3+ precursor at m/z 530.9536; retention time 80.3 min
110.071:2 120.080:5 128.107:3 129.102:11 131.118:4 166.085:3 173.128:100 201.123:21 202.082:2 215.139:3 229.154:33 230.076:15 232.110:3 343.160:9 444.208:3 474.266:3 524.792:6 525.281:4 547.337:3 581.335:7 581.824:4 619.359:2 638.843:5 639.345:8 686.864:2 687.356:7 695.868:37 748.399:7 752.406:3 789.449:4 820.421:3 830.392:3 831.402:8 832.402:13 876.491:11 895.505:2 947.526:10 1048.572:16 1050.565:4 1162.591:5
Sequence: SLNDITAKERFSPL (near certain, 99%)
Modifications: none
Matched intensity: 79%
Cleavages seen: 10 of 13
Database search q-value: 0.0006
Source protein: ATP synthase peripheral stalk subunit OSCP, mitochondrial (ATP5PO, P48047)
Specificity: one end was not made by the enzyme
Residues the ladder does not order: R10-S12, P13-L14
Peak identities: 120.08 is F immonium | 173.13 is a2 | 201.12 is b2 | 202.08 is ND-CO internal | 215.14 is IT internal | 229.15 is y2 | 230.08 is ND internal | 343.16 is LND internal | 444.21 is NDIT internal | 474.27 is y8++ | 524.79 is y9++ | 525.28 is precursor-NH3+++ | 581.34 is y10++ | 619.36 is y5 | 638.84 is y11++ | 686.86 is y12-H2O++ | 687.36 is y12-NH3++ | 695.87 is y12++ | 748.40 is y6 | 752.41 is y13++ | 876.49 is y7 | 947.53 is y8 | 1048.57 is y9

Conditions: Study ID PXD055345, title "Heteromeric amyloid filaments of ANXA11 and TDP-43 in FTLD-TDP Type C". This one is from Homo sapiens. Sarkosyl-insoluble filaments were extracted from cortex of individuals with FTLD-TDP Type C and analysed by chymotryptic peptide mass spectrometry. The aim was to identify the proteins that make up the filaments, including ANXA11 together with TDP-43. Runs are STAGE-tip peptide fractions from two individuals. Conditions of this sample: material: prefrontal cortex, sarkosyl-insoluble filament extract; clinical group: FTLD-TDP type C; extract: sarkosyl-insoluble, chymotrypsin digest; fraction: 5. enzyme=chymotrypsin. Note that the data were acquired on Q Exactive Plus with HCD fragmentation.